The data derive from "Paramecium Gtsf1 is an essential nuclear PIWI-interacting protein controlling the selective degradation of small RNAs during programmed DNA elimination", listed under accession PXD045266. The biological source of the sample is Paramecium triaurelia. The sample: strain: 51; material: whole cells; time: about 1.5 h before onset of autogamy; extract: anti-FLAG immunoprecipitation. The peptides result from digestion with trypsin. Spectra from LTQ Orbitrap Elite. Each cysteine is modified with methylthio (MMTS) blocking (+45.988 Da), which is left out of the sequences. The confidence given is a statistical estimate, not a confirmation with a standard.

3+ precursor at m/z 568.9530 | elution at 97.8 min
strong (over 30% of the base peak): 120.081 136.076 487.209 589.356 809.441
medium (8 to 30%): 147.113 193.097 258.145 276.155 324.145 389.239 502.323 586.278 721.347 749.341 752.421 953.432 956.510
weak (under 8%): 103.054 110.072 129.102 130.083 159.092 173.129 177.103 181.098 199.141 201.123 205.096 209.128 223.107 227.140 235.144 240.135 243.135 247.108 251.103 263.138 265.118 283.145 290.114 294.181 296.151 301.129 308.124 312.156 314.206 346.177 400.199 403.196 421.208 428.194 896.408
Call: WHYVYFGYSLIEK
Certainty: near certain
Molecular formula: C86H113N17O20
Calculated monoisotopic mass: 1703.8348 Da
Precursor error: +1.4 ppm
Explained intensity: 90%
From protein: Uncharacterized protein (PSON_ATCC_30995.1.T0090031, A0A8S1KQK5)
Protein positions: 4866-4878
Precursor neutral mass: 1703.837 Da
Order taken from the database: W1-H2
Interpreted peaks: y1 = 147.113, y2 = 276.155, y3 = 389.239, y4 = 502.323, y5 = 589.356, y6 = 752.421, y7 = 809.441, y8 = 956.510, b2 = 324.145, b3 = 487.209, b4 = 586.278, b5 = 749.341, b6 = 896.408, b7 = 953.432, y1-H2O = 129.102, y2-H2O = 258.145, a2 = 296.151, a5 = 721.347, int SL-CO = 173.129, int FG-CO = 177.103, int SL = 201.123, int FG = 205.096, int YS-CO = 223.107, int YV-CO = 235.144, int IE = 243.135, int YS = 251.103, int YV = 263.138, int GYS-H2O = 290.114, int HY = 301.129, int GYS = 308.124, int SLI = 314.206, int HYV = 400.199, int GYSL = 421.208, imm. H = 110.072, imm. F = 120.081, imm. Y = 136.076, imm. W = 159.092